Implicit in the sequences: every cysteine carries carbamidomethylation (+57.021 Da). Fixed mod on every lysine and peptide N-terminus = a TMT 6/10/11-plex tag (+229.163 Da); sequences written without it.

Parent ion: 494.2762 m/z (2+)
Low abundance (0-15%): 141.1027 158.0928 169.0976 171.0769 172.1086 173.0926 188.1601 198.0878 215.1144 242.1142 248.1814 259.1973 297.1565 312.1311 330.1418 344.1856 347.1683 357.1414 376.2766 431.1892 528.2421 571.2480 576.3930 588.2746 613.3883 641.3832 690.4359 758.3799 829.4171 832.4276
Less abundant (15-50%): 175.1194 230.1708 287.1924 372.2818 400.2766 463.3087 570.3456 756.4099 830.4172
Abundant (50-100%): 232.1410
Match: GLP(ox)GADGR (75%)
Interpreted peaks: 232.1410 is y2 | 400.2766 is b2 | 287.1924 is b1 | 372.2818 is a2 | 230.1708 is tag ion | 756.4099 is b6 | 175.1194 is y1 | 570.3456 is b4 | 158.0928 is y1-NH3 | 588.2746 is y6 | 357.1414 is internal P(ox)GAD | 215.1144 is y2-NH3 | 613.3883 is a5 | 641.3832 is b5 | 571.2480 is y6-NH3 | 242.1142 is internal P(ox)GA | 259.1973 is a1 | 171.0769 is internal P(ox)G | 330.1418 is y3-NH3 | 347.1683 is y3

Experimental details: The sample material stems from Mus musculus. Conditions of this sample: material: spinal cord, Triton X-100 insoluble fraction; extract: 0.5% Triton X-100 insoluble fraction. Digestion was done with trypsin. The instrument was Orbitrap Fusion Lumos.